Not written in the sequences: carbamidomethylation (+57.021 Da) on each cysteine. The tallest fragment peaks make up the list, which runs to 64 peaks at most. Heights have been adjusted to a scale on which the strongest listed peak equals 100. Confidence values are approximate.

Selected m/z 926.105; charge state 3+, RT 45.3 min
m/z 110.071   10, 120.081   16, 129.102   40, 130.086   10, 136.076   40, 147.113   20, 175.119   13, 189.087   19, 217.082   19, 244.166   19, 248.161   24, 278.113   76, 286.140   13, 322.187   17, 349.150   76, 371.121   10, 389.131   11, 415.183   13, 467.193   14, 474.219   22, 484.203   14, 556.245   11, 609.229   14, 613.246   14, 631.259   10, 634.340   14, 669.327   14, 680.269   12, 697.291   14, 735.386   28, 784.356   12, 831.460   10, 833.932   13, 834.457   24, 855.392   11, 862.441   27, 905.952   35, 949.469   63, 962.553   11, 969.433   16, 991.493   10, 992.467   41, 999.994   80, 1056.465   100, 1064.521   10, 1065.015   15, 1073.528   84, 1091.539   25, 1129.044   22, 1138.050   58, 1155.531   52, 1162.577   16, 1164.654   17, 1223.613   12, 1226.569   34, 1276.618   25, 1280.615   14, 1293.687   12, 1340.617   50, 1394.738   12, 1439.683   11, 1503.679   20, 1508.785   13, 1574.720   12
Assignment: SEN[Deamidated]GLEFTSSGSANTETTKVTGSLETK
Confidence in the match: 0.95
Alternatives: none
Modifications: deamidation on N3; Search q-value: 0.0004; Protein: Non-selective voltage-gated ion channel VDAC1 (VDAC1, P21796); Protein's organism: Homo sapiens; Stretches of unproven order: S1-E2, N3-G4, S12-A13, G22-E25
Matched peaks: 1073.528 = y21++; 999.994 = y20++; 949.469 = y19++; 1138.050 = y22++; 129.102 = y1-H2O; 905.952 = y18++; 735.386 = y7; 862.441 = y17++; 248.161 = y2; 834.457 = y8; 1129.044 = y22-H2O++; 147.113 = y1; 217.082 = b2; 189.087 = a2; 1164.654 = y11; 120.081 = immonium F; 1065.015 = y21-NH3++; 634.340 = y6; 484.203 = b5-H2O; 1280.615 = y25++; 613.246 = b6-H2O; 1508.785 = y14; 415.183 = int EN[Deamidated]GL; 833.932 = y16++; 286.140 = int N[Deamidated]GL; 1394.738 = y13; 1293.687 = y12; 962.553 = y9; 389.131 = b4; 1064.521 = y21-H2O++; 631.259 = b6; 130.086 = y1-NH3; 371.121 = b4-H2O

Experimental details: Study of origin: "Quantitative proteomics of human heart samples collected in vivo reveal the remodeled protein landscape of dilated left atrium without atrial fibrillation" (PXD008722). The sample was sourced from Homo sapiens. Recorded for this sample: material: right atrium biopsy; clinical group: mitral valve regurgitation; fraction: 10. Enzyme used for proteolysis: trypsin. MS instrument: Q Exactive | fragmentation: HCD.